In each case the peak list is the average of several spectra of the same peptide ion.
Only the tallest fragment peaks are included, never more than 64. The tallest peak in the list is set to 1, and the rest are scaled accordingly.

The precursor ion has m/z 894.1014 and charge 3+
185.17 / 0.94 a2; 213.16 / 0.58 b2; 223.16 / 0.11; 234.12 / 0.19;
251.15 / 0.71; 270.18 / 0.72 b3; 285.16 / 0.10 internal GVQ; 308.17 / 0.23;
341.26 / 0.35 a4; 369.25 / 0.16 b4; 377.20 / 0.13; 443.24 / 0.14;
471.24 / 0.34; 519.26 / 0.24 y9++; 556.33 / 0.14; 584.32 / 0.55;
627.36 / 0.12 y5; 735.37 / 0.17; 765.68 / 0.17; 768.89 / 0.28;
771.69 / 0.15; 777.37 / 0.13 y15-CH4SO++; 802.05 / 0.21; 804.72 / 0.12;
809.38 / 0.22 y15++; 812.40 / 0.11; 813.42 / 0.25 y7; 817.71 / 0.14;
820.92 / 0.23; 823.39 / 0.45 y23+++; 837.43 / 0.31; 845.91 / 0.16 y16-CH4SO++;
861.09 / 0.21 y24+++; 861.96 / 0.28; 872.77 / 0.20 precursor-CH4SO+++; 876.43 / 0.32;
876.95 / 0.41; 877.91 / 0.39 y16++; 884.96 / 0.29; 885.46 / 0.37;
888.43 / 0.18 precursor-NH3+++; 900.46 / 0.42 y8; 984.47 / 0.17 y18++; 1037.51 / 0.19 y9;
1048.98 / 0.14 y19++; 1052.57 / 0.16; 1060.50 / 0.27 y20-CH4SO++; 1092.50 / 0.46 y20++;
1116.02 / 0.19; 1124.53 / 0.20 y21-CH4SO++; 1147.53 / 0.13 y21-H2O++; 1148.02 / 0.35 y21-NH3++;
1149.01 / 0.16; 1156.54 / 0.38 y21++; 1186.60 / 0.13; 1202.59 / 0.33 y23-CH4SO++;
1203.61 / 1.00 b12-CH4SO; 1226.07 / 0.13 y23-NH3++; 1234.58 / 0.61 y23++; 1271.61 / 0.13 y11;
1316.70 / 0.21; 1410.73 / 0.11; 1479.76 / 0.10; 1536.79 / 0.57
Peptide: VIGVQSENVHGM[Oxidation]AASFHSGEITTHR (firm, 99%)
Modified residues: oxidation on M12; Explained intensity: 57%; Backbone bonds with an ion: 14 of 24

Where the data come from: Derived from Escherichia coli. Method used for fragmentation: HCD.